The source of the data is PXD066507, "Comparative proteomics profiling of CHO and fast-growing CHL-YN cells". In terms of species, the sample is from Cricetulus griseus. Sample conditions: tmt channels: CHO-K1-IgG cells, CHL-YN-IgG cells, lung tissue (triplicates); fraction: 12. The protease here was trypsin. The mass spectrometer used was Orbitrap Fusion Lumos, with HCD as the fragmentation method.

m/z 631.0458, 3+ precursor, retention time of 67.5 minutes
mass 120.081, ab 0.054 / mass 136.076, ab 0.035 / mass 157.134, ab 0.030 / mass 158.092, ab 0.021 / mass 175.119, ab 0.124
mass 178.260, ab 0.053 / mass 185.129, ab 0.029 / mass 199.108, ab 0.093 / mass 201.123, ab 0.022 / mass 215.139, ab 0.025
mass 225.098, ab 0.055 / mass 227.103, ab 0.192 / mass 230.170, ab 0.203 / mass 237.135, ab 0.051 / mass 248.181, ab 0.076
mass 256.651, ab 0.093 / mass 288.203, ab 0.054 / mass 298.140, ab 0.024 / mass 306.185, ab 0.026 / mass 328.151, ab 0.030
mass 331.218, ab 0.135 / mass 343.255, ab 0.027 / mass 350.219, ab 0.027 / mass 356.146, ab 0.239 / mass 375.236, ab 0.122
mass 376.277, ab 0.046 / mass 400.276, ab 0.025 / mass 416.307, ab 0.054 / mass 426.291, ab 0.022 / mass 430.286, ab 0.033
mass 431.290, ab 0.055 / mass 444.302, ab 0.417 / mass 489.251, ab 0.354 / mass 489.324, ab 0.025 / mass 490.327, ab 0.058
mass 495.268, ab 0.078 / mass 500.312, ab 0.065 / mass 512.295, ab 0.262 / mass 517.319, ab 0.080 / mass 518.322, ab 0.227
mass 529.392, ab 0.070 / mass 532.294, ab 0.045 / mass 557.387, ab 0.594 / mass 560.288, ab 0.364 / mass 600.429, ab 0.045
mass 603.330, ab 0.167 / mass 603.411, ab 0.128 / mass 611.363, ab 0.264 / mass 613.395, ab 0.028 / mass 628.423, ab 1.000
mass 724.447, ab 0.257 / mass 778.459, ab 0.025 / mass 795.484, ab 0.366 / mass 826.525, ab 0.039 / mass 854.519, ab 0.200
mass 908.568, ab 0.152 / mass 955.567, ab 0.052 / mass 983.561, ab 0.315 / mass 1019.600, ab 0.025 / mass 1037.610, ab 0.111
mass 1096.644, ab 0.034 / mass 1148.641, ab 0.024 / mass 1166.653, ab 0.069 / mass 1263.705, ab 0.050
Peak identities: [(175.119, "y1+ +R"), (288.203, "y2+ +L"), (375.236, "y3+ +S"), (512.295, "y4+ +H"), (256.651, "y4++"), (611.363, "y5+ +V"), (306.185, "y5++"), (724.447, "y6+ +L"), (795.484, "y7+ +A"), (908.568, "y8+ +L"), (1037.610, "y9+ +E"), (1166.653, "y10+ +E"), (1263.705, "y11+ +P"), (331.218, "b1+ +(tmt)-T"), (444.302, "b2+ +L"), (557.387, "b3+ +I"), (628.423, "b4+ +A"), (854.519, "b6+ +PE"), (983.561, "b7+ +E"), (1096.644, "b8+ +L"), (158.092, "y1-NH3+"), (495.268, "y4-NH3+"), (778.459, "y7-NH3+"), (1019.600, "y9-H2O+"), (1148.641, "y10-H2O+"), (426.291, "b2-H2O+"), (416.307, "a2+"), (529.392, "a3+"), (600.429, "a4+"), (826.525, "a6+"), (955.567, "a7+"), (157.134, "internal IA-CO"), (185.129, "internal IA"), (199.108, "internal PE-CO"), (201.123, "internal SL"), (225.098, "internal HS"), (227.103, "internal PE"), (237.135, "internal VH"), (298.140, "internal APE"), (350.219, "internal LVH"), (356.146, "internal PEE"), (230.170, "whole tag")]
Rank 1: (tmt)-TLIAPEELALVHSLR - secure, 99%
Modifications: a TMT 6/10/11-plex tag on the N-terminus
Monoisotopic mass: 1890.1141 Da
Precursor mass error: +0.8 ppm
Cleavages seen: 14 of 14
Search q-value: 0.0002
Order not shown by the fragments: none